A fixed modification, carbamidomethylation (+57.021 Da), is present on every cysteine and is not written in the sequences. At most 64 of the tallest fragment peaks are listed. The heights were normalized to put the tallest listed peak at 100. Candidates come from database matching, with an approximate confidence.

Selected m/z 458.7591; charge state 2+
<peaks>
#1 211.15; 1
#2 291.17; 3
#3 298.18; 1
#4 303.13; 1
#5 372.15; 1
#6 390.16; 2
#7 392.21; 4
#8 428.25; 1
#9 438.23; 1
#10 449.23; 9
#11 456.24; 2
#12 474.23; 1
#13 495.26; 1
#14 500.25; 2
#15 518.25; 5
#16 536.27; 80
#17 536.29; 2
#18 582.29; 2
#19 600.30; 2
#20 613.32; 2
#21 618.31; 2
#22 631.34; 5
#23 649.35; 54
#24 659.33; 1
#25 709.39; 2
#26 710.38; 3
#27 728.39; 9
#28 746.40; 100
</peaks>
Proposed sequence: GLPLSGTGSK - confident, 99%
Modifications: none | Molecular formula: C39H69N11O14 | Matched intensity: 92% | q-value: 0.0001
Annotation:
mz,ion
211.15,internal LP
291.17,y3
298.18,internal PLS
303.13,internal SGTG
392.21,y4
449.23,y5
456.24,internal PLSGT
518.25,y6-H2O
536.27,y6
631.34,y7-H2O
649.35,y7
728.39,y8-H2O
746.40,y8

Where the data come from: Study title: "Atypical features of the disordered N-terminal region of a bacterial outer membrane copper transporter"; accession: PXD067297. The sample is from Caulobacter vibrioides NA1000. Recorded for this sample: strain: NA1000; medium: PYE. Enzyme used for proteolysis: trypsin. The instrument was timsTOF Pro.